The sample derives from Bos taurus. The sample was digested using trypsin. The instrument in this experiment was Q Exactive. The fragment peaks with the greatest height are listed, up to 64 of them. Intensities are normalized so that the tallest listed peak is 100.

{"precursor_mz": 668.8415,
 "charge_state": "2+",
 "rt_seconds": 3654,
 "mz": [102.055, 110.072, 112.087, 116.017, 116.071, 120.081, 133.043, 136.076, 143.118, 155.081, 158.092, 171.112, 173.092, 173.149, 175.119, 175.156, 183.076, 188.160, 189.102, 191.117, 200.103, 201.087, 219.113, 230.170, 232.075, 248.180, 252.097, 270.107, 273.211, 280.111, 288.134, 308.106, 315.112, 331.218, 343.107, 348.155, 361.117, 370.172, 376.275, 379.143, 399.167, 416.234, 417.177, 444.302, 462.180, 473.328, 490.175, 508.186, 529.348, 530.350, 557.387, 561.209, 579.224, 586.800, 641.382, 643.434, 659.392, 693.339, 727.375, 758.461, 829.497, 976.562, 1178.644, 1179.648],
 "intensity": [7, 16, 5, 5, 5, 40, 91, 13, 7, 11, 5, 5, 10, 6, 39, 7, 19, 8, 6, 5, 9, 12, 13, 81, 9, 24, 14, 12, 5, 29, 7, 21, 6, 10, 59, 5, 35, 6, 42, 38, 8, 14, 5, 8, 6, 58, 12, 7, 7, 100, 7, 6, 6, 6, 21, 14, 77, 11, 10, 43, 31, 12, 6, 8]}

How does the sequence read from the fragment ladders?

Precursor (2+) at m/z 668.8415: neutral mass 1335.668 Da.

y ladder from the C-terminus, baseline water + proton = 19.018:
y1 376.275: +357.257 = K(+229.16)
y2 473.328: +97.053 = P
y3 530.350: +57.022 = G
y4 659.392: +129.042 = E
y5 758.461: +99.069 = V
y6 829.497: +71.036 = A
y7 976.562: +147.065 = F
MH+ - last y ion: 360.11 = residues left unassigned

b ladder as read from the N-terminus, with a proton (1.007) as the base:
b2 201.087: +200.080 = a gap (could be A + E, in either order)
b3 361.117: +160.030 = C(+57.02)
b4 508.186: +147.069 = F
b5 579.224: +71.038 = A

Together the steps give <200.080>C[+57.0215]FAVEGPK[+229.1629], with each open stretch written as its mass.

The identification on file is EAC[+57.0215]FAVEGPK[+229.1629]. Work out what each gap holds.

EA accounts for the 200.080 gap (calc. 200.080).
Calculated mass 1335.670 Da; observed 1335.668 Da.

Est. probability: 99%
Peaks accounted for: 376.275 -> y1, 473.328 -> y2, 530.350 -> y3, 659.392 -> y4, 758.461 -> y5, 829.497 -> y6, 976.562 -> y7, 201.087 -> b2, 361.117 -> b3, 508.186 -> b4, 579.224 -> b5, 641.382 -> y4-H2O, 183.076 -> b2-H2O, 343.107 -> b3-H2O, 490.175 -> b4-H2O, 561.209 -> b5-H2O, 102.055 -> a1, 173.092 -> a2, 143.118 -> internal AV-CO, 155.081 -> internal GP, 171.112 -> internal AV, 191.117 -> internal FA-CO, 219.113 -> internal FA, 232.075 -> internal AC[+57.0215], 280.111 -> internal C[+57.0215]F-CO, 308.106 -> internal C[+57.0215]F, 379.143 -> internal AC[+57.0215]F, 120.081 -> imm(F), 133.043 -> imm(C(cam)), 230.170 -> cleaved tag